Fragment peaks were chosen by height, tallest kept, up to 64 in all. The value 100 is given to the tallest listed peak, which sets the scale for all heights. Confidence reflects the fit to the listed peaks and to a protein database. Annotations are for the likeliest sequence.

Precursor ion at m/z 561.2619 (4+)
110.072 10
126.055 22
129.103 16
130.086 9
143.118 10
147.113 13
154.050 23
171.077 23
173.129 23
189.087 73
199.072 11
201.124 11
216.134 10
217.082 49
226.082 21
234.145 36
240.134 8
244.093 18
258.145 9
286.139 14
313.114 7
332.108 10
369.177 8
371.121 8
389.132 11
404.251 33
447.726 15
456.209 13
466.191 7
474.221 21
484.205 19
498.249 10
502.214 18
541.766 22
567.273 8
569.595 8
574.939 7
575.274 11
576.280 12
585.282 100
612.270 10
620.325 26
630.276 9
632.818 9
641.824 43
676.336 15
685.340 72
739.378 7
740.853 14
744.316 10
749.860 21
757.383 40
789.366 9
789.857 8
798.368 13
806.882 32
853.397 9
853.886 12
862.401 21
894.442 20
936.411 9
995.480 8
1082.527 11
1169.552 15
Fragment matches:
110.072: immonium H
129.103: y1-H2O
130.086: y1-NH3
147.113: y1
173.129: internal-SL-CO
189.087: a2
199.072: b2-H2O
201.124: internal-SL
216.134: y2-H2O
217.082: b2
226.082: internal-NE-H2O
234.145: y2
240.134: internal-GLS-H2O
244.093: internal-NE
258.145: internal-GLS
286.139: internal-N(deam)GL
332.108: b3
371.121: b4-H2O
389.132: b4
404.251: y4
447.726: y8²⁺
474.221: a5
484.205: b5-H2O
498.249: y9²⁺
502.214: b5
541.766: y10²⁺
576.280: y11-H2O²⁺
585.282: y11²⁺
620.325: y6
630.276: b6
632.818: y12-H2O²⁺
641.824: y12²⁺
676.336: y13-H2O²⁺
685.340: y13²⁺
739.378: y7-H2O
740.853: y14-H2O²⁺
744.316: b7
749.860: y14²⁺
757.383: y7
798.368: y15-NH3²⁺
806.882: y15²⁺
862.401: y16-NH3²⁺
894.442: y8
1082.527: y10
1169.552: y11
Rank 1: SEN(deam)GLQNESLSSTHHTDGLSK
ID confidence: 0.99
Not ruled out: none close
Calculated monoisotopic mass: 2241.0145 Da
Precursor error: +1.8 ppm
Protein: Sentrin-specific protease 6 (SENP6, Q9GZR1)
Location: 890-910
Organism: Homo sapiens
Measured neutral mass: 2241.018 Da

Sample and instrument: The sample was taken from Homo sapiens. Proteins were cut into peptides with trypsin. For these spectra the fragmentation method was HCD.